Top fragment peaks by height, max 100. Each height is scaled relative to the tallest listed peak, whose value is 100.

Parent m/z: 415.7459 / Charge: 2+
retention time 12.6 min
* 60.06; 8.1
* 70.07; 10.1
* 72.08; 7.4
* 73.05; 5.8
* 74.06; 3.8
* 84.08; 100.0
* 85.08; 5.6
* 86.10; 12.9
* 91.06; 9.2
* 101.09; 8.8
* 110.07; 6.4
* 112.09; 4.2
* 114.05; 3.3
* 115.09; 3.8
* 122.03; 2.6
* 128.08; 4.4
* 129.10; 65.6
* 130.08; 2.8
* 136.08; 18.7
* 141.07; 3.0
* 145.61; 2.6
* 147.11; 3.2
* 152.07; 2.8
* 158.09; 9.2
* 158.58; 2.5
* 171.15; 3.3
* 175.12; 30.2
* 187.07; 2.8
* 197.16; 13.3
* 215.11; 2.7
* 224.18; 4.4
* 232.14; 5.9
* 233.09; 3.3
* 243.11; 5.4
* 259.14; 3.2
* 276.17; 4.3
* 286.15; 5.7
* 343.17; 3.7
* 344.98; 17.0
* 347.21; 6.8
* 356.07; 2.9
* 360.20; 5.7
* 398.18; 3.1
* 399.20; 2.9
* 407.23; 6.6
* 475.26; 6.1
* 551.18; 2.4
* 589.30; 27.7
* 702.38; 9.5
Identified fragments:
* 175.12 = y1+
* 589.30 = y5+
* 86.10 = L/I immonium
* 158.09 = y1-NH3+
* 347.21 = y3+
* 407.23 = precursor-NH3++
* 475.26 = y4+
* 286.15 = y5-H2O++
* 224.18 = b2-H2O+
* 276.17 = y2+
* 112.09 = R-NH3 immonium
* 74.06 = T immonium
* 259.14 = y2-NH3+
Putative IDs:
#1 KLNQATR (99%)
Mods: none | Elemental formula: C34H63N13O11 | Theoretical neutral mass: 829.4770 Da | Error: +0.3 ppm | Source protein: Protein translocase subunit SecY (secY, A0A0H2ZPM6) | Position in protein: 109-115 | Taxon: Streptococcus pneumoniae | Observed mass: 829.477 Da

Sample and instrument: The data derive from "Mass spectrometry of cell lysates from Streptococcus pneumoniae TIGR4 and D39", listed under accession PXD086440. Species in the dataset: Streptococcus pneumoniae TIGR4 and Streptococcus pneumoniae D39. Experimental condition: strain: TIGR4; genotype: wild type; material: cell lysate; extract: size-exclusion fractions 4-5, >10 kDa, SDS-PAGE band. Proteolysis was carried out with trypsin. The spectra were recorded on Q Exactive HF.